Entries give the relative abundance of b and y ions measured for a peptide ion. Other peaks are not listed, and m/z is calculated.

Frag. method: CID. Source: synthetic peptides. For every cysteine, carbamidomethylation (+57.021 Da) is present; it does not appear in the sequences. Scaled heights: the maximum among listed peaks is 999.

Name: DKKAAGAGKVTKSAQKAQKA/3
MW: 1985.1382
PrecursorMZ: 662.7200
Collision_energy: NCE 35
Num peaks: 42
209.126 20 y4++
218.150 21 y2
222.134 5 b4++
244.129 47 b2
337.203 12 y6++
346.208 6 y3
372.224 40 b3
414.240 9 b9++
416.238 20 y8++
417.246 29 y4
443.261 47 b4
463.775 13 b10++
480.285 16 y9++
514.298 102 b5
530.809 48 y10++
545.341 36 y5
571.320 6 b6
578.346 127 b12++
580.343 44 y11++
621.862 48 b13++
642.357 50 b7
657.380 23 b14++
672.902 48 y13++
673.399 48 y6
699.378 34 b8
708.420 42 y14++
736.931 285 y15++
744.436 54 y7
772.449 489 y16++
807.968 973 y17++
820.976 42 b17++
827.473 174 b9
831.468 177 y8
872.015 999 y18++
885.005 254 b18++
926.542 15 b10
959.563 28 y9
1027.589 30 b11
1060.611 44 y10
1155.684 8 b12
1159.679 3 y11
1313.754 2 b14

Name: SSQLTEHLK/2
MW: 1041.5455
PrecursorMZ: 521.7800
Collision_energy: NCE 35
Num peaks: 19
147.113 9 y1
175.071 107 b2
260.197 92 y2
303.130 162 b3
314.177 14 y5++
392.185 25 b7++
397.256 137 y3
416.214 173 b4
434.748 212 y7++
448.727 50 b8++
478.264 266 y8++
526.298 36 y4
627.346 805 y5
646.304 59 b6
740.430 999 y6
783.363 124 b7
868.489 167 y7
896.447 231 b8
955.521 18 y8

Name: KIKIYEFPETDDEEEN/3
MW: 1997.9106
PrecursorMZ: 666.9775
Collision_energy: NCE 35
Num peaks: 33
242.186 3 b2
262.103 12 y2
323.718 5 b5++
370.281 4 b3
388.239 31 b6++
391.146 4 y3
461.773 74 b7++
483.365 5 b4
510.300 11 b8++
520.189 5 y4
574.821 52 b9++
625.345 29 b10++
635.216 9 y5
646.429 6 b5
682.858 29 b11++
740.372 28 b12++
750.242 8 y6
775.471 4 b6
804.893 104 b13++
851.290 16 y7
869.415 349 b14++
879.373 11 y14++
922.540 5 b7
933.936 999 b15++
935.915 22 y15++
980.333 4 y8
1019.592 1 b8
1077.385 33 y9
1148.635 1 b9
1224.454 14 y10
1353.496 2 y11
1364.710 1 b11
1479.737 1 b12

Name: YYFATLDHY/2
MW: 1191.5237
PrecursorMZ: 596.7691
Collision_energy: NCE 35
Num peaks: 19
182.081 6 y1
319.140 23 y2
324.653 1 y5++
327.134 365 b2
360.172 1 y6++
434.167 105 y3
474.202 156 b3
506.232 29 b8++
515.237 12 y8++
545.239 96 b4
547.251 124 y4
646.287 42 b5
648.299 218 y5
719.336 312 y6
759.371 33 b6
866.404 999 y7
874.398 13 b7
1011.457 27 b8
1029.468 26 y8

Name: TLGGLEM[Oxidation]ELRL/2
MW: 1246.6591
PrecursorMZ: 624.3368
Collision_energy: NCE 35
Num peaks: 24
215.139 159 b2
272.160 35 b3
288.203 262 y2
329.182 36 b4
339.186 5 y5++
401.287 96 y3
403.707 12 y6++
442.266 117 b5
460.250 28 y7++
488.760 8 y8++
517.271 528 y9++
530.330 79 y4
558.790 999 b10++
571.309 59 b6
573.813 55 y10++
677.365 138 y5
718.344 28 b7
806.408 308 y6
847.387 53 b8
919.492 69 y7
960.471 174 b9
976.513 43 y8
1033.535 603 y9
1116.572 4 b10

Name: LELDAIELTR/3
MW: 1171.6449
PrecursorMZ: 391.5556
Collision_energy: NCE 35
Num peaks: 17
175.119 999 y1
195.129 233 y3++
243.134 33 b2
259.650 47 y4++
276.167 90 y2
316.192 17 y5++
356.218 280 b3
409.224 61 y7++
465.766 30 y8++
471.245 29 b4
518.293 251 y4
530.288 40 y9++
542.282 437 b5
631.377 4 y5
655.366 148 b6
702.414 3 y6
784.409 19 b7

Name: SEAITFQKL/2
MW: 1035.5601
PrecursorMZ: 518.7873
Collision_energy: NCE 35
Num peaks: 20
217.082 431 b2
260.197 203 y2
268.166 4 y4++
288.119 505 b3
318.689 5 y5++
375.231 5 y6++
388.255 90 y3
401.203 473 b4
410.750 41 y7++
453.240 208 b8++
475.271 27 y8++
502.251 194 b5
535.324 271 y4
636.372 999 y5
649.319 79 b6
749.456 307 y6
777.378 274 b7
820.493 722 y7
905.473 186 b8
949.535 3 y8

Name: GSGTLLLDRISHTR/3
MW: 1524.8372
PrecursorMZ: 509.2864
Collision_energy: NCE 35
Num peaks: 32
145.061 8 b2
175.119 6 y1
202.082 4 b3
207.116 6 y3++
250.632 17 y4++
276.167 8 y2
303.130 43 b4
307.174 7 y5++
385.225 168 y6++
413.226 64 y3
416.214 54 b5
442.738 259 y7++
457.259 42 b9++
499.281 513 y8++
500.258 217 y4
513.801 3 b10++
529.298 21 b6
555.823 617 y9++
612.365 700 y10++
613.342 131 y5
625.846 26 b12++
642.382 21 b7
662.888 189 y11++
676.370 10 b13++
691.399 999 y12++
734.915 3 y13++
757.409 28 b8
769.443 4 y6
884.470 1 y7
913.510 17 b9
1026.594 4 b10
1113.626 1 b11

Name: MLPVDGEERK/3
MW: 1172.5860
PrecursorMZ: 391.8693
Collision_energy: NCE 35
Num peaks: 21
147.113 1 y1
152.111 1 y2++
245.132 134 b2
281.153 1 y4++
303.214 3 y2
309.664 16 y5++
342.185 3 b3
367.177 2 y6++
416.712 2 y7++
432.257 1 y3
441.253 1 b4
465.238 999 y8++
514.247 1 b9++
521.780 54 y9++
556.280 3 b5
613.301 1 b6
618.321 3 y5
733.348 1 y6
742.344 1 b7
832.416 1 y7
871.387 1 b8

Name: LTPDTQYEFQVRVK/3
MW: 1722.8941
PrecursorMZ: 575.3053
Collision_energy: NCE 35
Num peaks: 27
215.139 999 b2
246.181 4 y2
251.179 2 y4++
312.192 6 b3
315.208 4 y5++
388.742 59 y6++
402.282 16 y3
427.219 6 b4
453.264 9 y7++
501.351 24 y4
528.266 13 b5
534.795 83 y8++
598.825 24 y9++
629.409 25 y5
649.349 143 y10++
656.325 8 b6
706.862 99 y11++
739.867 4 b12++
776.478 33 y6
789.402 40 b13++
805.912 196 y13++
819.388 5 b7
905.520 10 y7
948.431 5 b8
1068.584 3 y8
1095.499 1 b9
1412.717 1 y11

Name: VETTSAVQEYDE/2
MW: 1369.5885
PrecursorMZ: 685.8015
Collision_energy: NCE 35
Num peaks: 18
229.118 35 b2
263.087 357 y2
330.166 61 b3
426.151 609 y3
431.214 88 b4
518.246 206 b5
555.193 756 y4
589.283 674 b6
688.351 8 b7
782.320 999 y6
816.410 752 b8
853.357 345 y7
940.389 255 y8
945.452 482 b9
1041.437 150 y9
1108.516 398 b10
1142.485 14 y10
1223.543 243 b11

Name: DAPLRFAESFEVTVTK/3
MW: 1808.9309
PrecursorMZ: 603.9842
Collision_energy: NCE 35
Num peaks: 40
174.118 3 y3++
187.071 53 b2
248.160 61 y2
274.176 7 y5++
277.158 23 b5++
284.124 28 b3
347.229 83 y3
386.211 98 b7++
397.208 18 b4
412.232 96 y7++
448.277 247 y4
450.732 125 b8++
455.748 137 y8++
494.248 207 b9++
520.269 71 y9++
547.345 394 y5
553.309 145 b5
567.783 275 b10++
629.322 46 y11++
632.304 338 b11++
676.388 413 y6
681.838 178 b12++
700.378 32 b6
707.372 59 y12++
732.362 172 b13++
763.914 87 y13++
771.415 83 b7
781.896 76 b14++
812.441 999 y14++
823.456 212 y7
832.420 235 b15++
847.959 41 y15++
900.457 101 b8
910.488 144 y8
987.489 58 b9
1039.531 57 y9
1110.568 13 y10
1134.558 15 b10
1257.636 4 y11
1263.600 6 b11